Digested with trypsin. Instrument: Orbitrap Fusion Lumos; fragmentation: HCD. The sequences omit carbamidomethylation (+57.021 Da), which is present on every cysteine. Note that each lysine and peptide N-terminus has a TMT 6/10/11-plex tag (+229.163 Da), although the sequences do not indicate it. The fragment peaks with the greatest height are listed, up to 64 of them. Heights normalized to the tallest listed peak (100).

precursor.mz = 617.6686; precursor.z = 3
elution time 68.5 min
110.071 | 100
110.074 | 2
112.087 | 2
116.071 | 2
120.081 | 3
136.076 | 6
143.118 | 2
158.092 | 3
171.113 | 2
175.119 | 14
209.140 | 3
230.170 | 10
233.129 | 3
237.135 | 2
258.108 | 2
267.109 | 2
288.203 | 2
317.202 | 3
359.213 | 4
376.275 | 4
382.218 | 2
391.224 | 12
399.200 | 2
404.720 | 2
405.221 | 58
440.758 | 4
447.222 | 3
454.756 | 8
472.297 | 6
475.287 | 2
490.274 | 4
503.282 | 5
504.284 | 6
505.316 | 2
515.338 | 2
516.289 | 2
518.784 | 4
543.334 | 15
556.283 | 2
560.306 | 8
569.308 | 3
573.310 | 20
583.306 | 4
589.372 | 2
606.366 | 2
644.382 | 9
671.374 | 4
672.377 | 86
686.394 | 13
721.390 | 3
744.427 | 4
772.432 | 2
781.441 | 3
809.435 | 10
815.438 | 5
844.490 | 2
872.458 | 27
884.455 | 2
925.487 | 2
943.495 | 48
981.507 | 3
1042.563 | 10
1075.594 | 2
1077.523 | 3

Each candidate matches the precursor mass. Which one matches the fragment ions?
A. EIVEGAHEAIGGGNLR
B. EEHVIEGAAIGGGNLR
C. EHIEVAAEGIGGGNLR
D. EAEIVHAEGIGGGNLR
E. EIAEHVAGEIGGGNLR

Final answer: E, EIAEHVAGEIGGGNLR.

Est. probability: 99%
What each peak is: 110.071: H immonium; 672.377: b_4; 405.221: b_5++; 943.495: y_10; 872.458: y_9; 573.310: y_6; 543.334: b_3; 175.119: y_1; 686.394: y_7; 1042.563: y_11; 230.170: tag ion; 809.435: b_5; 644.382: a_4; 454.756: b_6++; 472.297: b_2; 815.438: y_8; 583.306: b_9++; 359.213: b_1; 490.274: b_7++; 518.784: b_8++; 209.140: int HV-CO; 781.441: a_5; 158.092: y_1-NH3; 288.203: y_2; 516.289: y_5; 237.135: int HV; 267.109: int EH; 258.108: int AGE; 556.283: y_6-NH3; 515.338: a_3; 925.487: y_10-H2O; 112.087: R-NH3 immonium; 171.113: int VA; 143.118: int VA-CO